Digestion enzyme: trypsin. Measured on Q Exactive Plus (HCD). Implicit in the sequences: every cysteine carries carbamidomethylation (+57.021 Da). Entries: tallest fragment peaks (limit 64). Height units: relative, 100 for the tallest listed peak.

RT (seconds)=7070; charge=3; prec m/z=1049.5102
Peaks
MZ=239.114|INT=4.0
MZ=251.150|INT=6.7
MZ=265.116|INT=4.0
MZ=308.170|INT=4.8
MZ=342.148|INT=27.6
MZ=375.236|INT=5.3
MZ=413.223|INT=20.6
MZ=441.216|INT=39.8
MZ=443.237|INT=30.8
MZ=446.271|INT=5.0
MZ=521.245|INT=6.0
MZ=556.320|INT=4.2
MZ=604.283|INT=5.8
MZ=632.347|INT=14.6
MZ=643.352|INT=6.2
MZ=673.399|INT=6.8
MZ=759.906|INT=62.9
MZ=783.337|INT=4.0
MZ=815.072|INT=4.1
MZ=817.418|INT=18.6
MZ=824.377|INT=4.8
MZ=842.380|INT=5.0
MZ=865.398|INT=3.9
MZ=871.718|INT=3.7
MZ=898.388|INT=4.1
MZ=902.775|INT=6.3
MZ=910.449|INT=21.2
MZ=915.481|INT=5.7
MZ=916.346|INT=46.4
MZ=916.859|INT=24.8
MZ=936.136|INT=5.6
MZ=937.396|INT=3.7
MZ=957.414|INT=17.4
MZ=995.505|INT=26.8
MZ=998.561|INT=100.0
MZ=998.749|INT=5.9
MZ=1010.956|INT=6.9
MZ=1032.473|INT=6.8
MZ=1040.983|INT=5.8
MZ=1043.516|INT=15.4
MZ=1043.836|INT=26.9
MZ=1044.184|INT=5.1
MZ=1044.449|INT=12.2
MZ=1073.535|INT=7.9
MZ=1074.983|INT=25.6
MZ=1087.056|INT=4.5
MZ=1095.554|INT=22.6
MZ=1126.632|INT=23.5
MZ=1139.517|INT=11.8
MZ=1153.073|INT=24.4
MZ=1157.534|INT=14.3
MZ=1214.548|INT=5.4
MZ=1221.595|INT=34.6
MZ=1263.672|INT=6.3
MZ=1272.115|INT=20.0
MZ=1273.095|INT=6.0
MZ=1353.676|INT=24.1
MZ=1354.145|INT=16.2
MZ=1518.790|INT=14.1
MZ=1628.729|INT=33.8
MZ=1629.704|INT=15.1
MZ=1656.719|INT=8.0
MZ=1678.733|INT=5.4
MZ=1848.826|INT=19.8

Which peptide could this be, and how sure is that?
[Gln->pyro-Glu]-QVMVYTHDSIGLGEDGPTHQPVEQVASLR
How sure: 0.98

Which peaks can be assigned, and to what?
ion	m/z
TH internal	239.11
YT internal	265.12
b3	342.15
y3	375.24
a4	413.22
b4	441.22
y4	446.27
b5	604.28
y11^2	632.35
y6	673.40
y14^2	759.91
y15^2	817.42
b7-18	824.38
b7	842.38
y17^2	910.45
b8	957.41
y19^2	995.51
y9	998.56
b19^2	1010.96
precursor-18^3	1043.52
precursor-17^3	1043.84
b9	1044.45
b20^2	1074.98
y21-17^2	1087.06
y21^2	1095.55
y10	1126.63
b10-18	1139.52
y22^2	1153.07
b10	1157.53
b11	1214.55
y23^2	1221.60
y11	1263.67
y24^2	1272.12
y25^2	1353.68
y14	1518.79
b15	1628.73
Likely interfering peptide: IHGLADCMQGEMISLPGNR/2 at m/z 1049.99, with b2 251.15, b3 308.17, y4 443.24, y5 556.32, y6 643.35, b8 898.39, y10 1073.54, y15 1678.73